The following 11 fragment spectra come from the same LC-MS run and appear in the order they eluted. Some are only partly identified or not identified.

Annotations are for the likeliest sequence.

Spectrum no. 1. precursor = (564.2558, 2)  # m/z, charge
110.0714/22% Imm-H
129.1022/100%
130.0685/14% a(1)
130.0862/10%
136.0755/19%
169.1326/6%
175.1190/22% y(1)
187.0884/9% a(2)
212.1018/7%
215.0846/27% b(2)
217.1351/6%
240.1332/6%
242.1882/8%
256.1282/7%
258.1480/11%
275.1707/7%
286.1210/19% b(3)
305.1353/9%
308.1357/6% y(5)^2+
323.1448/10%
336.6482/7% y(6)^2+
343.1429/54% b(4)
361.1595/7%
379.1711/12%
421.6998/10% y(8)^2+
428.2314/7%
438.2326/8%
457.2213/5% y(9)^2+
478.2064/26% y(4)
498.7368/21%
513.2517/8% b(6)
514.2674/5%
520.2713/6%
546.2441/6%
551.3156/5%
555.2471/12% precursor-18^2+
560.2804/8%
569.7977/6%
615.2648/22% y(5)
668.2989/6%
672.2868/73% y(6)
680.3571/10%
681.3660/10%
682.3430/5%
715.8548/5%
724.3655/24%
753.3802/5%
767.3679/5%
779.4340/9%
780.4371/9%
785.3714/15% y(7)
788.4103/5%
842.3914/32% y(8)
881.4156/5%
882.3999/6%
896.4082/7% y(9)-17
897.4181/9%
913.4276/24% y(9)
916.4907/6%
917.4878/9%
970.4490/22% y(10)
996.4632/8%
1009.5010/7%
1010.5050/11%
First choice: (+26.02)-MGAGLGHGMDR, highly likely, 85%; alternatively another sequence or form, less likely, 15%
Precursor error: -3.7 ppm | Order taken from the database: G8-D10

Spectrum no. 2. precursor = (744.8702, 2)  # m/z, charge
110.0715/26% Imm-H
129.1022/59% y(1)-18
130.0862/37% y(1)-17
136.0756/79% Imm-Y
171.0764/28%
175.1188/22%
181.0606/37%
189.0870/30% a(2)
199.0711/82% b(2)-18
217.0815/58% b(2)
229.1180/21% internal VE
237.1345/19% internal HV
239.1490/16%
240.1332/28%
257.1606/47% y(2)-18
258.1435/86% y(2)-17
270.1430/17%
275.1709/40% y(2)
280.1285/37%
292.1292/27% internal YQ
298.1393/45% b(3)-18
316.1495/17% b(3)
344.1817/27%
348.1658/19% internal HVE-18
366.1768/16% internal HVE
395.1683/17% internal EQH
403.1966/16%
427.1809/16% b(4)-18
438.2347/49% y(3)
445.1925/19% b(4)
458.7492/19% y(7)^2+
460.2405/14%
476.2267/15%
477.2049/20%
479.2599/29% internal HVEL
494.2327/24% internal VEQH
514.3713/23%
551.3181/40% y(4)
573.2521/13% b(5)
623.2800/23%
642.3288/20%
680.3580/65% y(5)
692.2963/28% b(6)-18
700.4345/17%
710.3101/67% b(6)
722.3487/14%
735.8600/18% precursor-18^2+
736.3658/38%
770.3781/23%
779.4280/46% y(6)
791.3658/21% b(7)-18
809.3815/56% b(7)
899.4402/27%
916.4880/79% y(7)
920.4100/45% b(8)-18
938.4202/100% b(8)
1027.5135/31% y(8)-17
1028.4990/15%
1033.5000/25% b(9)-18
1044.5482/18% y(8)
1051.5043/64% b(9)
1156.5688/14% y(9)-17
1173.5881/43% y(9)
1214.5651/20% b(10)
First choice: (+42.01)-SSVEQHVELYQK, highly likely, 90%
Precursor error: +0.2 ppm | Order taken from the database: S1-S2, Q11-K12

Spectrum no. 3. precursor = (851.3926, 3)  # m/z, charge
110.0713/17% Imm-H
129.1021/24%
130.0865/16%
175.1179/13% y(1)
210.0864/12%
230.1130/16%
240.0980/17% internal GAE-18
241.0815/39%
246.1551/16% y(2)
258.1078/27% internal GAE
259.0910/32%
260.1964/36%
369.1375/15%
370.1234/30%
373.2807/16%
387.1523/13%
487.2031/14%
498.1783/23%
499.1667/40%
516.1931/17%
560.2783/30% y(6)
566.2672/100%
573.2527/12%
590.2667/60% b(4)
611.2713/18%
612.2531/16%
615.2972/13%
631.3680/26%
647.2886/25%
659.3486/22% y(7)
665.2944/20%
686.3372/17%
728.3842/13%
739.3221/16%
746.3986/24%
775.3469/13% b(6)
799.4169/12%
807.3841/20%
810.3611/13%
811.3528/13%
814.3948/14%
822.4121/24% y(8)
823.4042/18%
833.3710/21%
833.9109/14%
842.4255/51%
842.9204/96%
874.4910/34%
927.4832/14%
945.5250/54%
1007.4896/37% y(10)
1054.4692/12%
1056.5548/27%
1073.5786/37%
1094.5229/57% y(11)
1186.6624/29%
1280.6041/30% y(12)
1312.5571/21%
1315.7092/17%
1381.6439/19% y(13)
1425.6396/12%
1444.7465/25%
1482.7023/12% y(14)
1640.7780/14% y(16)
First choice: (+42.01)-NNYRNAHSATTWSGQYVGGAEAR, more likely than not, 80%; alternatively another sequence or form, less likely, 20%

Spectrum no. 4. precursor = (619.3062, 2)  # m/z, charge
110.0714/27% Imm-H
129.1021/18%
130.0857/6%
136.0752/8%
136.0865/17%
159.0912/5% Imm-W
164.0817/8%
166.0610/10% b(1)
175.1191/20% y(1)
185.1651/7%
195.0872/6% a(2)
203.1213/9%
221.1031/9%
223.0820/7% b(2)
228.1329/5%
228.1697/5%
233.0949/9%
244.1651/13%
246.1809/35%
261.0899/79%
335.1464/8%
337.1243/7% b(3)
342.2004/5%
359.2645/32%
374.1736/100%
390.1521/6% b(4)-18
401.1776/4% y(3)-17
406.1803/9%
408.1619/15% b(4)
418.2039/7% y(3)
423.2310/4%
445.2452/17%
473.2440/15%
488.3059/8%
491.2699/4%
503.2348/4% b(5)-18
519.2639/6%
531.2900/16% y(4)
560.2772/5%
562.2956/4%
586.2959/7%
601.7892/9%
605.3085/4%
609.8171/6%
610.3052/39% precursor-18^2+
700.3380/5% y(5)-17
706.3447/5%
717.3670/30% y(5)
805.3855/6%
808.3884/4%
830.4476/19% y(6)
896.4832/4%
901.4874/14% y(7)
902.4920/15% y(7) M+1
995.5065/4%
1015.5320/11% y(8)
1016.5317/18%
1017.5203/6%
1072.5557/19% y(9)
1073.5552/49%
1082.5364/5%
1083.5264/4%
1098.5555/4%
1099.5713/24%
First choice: (+27.99)-HGNALWLNER, highly likely, 90%
Precursor error: -1.7 ppm | Order taken from the database: N8-E9

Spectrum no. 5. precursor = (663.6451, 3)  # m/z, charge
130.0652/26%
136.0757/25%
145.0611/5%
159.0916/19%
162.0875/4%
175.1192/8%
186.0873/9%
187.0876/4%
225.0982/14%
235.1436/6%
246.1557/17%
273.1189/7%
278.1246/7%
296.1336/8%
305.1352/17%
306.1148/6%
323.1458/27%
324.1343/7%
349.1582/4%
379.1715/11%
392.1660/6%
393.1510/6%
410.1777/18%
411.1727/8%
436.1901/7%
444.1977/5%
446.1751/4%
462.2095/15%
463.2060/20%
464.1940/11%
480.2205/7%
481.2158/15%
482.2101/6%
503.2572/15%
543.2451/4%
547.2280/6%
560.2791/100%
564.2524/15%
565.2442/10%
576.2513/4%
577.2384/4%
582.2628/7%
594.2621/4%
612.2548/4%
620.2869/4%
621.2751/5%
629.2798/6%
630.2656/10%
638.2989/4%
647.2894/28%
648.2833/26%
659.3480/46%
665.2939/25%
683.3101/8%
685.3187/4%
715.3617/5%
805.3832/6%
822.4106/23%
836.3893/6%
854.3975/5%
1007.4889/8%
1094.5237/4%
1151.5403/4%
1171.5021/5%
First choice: unidentified

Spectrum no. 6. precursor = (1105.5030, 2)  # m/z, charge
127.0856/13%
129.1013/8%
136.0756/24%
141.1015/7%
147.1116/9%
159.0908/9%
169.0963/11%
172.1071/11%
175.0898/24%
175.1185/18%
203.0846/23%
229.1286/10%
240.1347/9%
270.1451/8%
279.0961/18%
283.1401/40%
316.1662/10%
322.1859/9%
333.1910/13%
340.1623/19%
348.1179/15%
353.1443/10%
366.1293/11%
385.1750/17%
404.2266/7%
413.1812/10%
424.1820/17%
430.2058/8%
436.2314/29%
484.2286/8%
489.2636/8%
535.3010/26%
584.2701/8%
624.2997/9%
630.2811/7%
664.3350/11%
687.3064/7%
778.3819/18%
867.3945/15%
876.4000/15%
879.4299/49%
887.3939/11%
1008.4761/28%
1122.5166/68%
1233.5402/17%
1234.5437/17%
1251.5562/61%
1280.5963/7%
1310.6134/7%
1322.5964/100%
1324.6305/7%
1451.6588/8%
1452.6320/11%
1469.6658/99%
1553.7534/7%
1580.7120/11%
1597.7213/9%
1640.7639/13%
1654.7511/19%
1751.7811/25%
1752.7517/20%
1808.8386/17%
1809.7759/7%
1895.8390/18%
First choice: no reliable match

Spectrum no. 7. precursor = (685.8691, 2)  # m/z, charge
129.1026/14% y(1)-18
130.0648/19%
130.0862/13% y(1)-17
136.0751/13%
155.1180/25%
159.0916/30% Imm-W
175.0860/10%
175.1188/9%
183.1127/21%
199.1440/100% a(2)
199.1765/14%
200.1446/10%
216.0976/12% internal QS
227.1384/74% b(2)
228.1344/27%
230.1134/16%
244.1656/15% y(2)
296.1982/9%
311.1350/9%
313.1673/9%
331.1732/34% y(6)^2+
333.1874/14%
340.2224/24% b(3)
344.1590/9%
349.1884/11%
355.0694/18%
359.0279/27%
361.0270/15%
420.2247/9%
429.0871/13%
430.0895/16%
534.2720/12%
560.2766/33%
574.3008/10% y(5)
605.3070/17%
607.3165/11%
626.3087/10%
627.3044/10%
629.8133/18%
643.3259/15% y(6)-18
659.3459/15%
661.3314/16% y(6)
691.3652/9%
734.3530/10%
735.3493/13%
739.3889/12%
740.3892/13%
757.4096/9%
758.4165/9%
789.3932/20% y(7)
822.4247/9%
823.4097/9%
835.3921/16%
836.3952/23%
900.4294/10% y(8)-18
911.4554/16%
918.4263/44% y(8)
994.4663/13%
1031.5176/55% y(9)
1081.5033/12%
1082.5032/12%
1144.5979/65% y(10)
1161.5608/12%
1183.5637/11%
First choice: (+26.02)-TVIIEQSWGSPK, more likely than not, 75%; alternatively another sequence or form, less likely, 25%

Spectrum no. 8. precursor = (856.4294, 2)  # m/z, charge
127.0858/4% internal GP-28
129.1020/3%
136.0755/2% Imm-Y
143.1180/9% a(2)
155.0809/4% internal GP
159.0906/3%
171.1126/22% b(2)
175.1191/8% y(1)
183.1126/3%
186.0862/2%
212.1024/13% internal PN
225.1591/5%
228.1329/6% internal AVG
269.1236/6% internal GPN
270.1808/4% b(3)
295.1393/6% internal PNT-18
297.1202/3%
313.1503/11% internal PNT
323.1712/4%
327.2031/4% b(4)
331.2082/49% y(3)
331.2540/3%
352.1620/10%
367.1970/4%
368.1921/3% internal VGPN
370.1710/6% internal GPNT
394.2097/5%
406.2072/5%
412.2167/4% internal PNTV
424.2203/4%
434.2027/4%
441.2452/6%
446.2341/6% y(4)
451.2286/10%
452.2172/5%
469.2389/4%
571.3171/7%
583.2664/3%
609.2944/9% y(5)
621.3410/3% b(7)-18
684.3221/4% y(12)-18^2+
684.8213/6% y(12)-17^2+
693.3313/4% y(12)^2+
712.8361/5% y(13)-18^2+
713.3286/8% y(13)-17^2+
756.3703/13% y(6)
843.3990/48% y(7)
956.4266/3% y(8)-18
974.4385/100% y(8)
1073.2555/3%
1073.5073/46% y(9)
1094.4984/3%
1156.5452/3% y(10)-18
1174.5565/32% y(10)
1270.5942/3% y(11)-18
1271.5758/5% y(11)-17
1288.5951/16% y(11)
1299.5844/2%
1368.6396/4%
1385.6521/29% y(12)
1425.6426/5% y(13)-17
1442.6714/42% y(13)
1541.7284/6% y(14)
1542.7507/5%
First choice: VAVGPNTVMSFYN(+0.98)GVR, almost certain, 99%
Precursor error: +2.5 ppm | Order taken from the database: V1-A2, G14-V15

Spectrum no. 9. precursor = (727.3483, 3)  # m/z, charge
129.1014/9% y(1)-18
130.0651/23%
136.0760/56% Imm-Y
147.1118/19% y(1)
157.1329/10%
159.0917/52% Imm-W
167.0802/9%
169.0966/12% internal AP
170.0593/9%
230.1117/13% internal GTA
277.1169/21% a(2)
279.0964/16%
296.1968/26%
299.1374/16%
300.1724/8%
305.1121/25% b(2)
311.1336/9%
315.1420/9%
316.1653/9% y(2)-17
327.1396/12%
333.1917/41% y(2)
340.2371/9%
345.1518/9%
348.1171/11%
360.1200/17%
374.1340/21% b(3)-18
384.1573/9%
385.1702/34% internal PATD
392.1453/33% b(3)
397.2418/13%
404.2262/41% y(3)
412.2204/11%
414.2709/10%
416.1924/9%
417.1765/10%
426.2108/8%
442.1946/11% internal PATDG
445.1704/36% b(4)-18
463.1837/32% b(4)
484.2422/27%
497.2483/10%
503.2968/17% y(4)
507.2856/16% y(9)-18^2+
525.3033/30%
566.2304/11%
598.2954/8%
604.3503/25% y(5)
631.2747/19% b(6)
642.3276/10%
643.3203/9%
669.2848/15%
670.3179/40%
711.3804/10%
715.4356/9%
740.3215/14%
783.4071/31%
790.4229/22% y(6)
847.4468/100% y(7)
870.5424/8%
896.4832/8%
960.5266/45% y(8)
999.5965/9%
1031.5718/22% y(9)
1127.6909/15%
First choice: (+26.02)-YDSAPATDGSGTALGWTVAWK, highly likely, 85%; alternatively another sequence or form, less likely, 15%
Precursor error: +0.4 ppm | Order taken from the database: Y1-D2, P5-A6, T7-T12

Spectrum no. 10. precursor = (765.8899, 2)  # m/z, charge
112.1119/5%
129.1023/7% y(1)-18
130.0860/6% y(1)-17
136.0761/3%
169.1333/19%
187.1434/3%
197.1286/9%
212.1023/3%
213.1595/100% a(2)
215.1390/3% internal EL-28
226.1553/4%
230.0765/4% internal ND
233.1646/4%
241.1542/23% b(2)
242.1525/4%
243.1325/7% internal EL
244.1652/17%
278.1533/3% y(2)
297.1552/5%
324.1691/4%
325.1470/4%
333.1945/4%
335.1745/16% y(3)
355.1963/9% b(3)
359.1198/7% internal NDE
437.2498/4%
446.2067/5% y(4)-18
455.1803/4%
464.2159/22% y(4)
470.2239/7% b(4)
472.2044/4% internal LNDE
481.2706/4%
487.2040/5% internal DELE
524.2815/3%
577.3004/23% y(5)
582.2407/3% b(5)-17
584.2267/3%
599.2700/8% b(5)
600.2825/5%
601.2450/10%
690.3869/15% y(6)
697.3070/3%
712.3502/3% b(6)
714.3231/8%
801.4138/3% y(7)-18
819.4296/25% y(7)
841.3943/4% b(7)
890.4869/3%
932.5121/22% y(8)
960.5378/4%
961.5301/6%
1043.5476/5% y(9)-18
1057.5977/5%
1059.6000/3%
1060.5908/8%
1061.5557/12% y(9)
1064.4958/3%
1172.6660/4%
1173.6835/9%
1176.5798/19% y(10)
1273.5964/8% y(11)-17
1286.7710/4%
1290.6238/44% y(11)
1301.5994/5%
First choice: (+26.02)-TLNDELEIIEGMK, about even, 55%; alternatively another sequence or form, about even, 45%

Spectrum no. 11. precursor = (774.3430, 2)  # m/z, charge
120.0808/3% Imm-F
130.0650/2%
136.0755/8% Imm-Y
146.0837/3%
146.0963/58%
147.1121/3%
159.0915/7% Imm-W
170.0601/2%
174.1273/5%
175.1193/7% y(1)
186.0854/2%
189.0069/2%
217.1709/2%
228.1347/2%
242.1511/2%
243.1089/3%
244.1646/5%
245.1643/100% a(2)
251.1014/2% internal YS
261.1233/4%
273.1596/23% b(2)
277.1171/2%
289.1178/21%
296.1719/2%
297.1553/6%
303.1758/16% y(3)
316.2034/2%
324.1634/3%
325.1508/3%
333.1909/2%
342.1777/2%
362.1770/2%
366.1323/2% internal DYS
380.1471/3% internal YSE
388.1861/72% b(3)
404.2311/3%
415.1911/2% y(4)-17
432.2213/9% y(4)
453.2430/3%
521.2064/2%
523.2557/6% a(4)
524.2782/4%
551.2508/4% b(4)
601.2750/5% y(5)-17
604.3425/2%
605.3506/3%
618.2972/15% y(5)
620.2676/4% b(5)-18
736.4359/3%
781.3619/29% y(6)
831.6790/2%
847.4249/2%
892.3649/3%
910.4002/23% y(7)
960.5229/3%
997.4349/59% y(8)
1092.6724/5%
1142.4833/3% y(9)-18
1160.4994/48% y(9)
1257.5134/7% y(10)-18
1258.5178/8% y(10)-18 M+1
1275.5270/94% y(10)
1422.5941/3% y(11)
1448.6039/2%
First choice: (+26.02)-VFDYSEYWEGAR, more likely than not, 80%; alternatively another sequence or form, less likely, 20%

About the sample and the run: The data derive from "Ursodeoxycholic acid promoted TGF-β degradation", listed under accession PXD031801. Sample source (organism): Mus musculus. Experimental condition: strain: HEK293T; material: immunoprecipitate from cells. Protein digestion was performed with trypsin. The spectra come from Orbitrap Fusion Lumos, and fragmentation was by HCD.